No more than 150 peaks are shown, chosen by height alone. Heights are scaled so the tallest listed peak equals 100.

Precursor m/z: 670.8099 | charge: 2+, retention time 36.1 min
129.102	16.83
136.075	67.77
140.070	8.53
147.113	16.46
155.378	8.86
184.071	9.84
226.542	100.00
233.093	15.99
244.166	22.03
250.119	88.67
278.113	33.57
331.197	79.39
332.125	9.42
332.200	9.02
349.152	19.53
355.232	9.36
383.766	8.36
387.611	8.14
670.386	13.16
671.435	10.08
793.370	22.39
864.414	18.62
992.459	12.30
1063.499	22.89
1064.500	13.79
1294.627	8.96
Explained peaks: [(147.113, "y1"), (331.197, "y3"), (793.370, "y7"), (864.414, "y8"), (992.459, "y9"), (1063.499, "y10"), (278.113, "b2"), (349.152, "b3"), (129.102, "y1-H2O"), (332.125, "b3-NH3"), (250.119, "a2"), (136.075, "imm(Y)"), (332.200, "y3 M+1"), (1064.500, "y10 M+1")]
Assignment: NYAQAFDAEPSK
Reliability: secure
Next best: none in contention
Calculated mass: 1339.6044 Da
Share of listed intensity explained: 66%
Backbone bonds with an ion: 6 of 11
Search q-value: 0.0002

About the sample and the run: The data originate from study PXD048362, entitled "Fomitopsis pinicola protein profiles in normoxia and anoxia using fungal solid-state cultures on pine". The analysed material came from Fomitopsis pinicola. Protein cleavage by trypsin. Recorded on Orbitrap Exploris 480.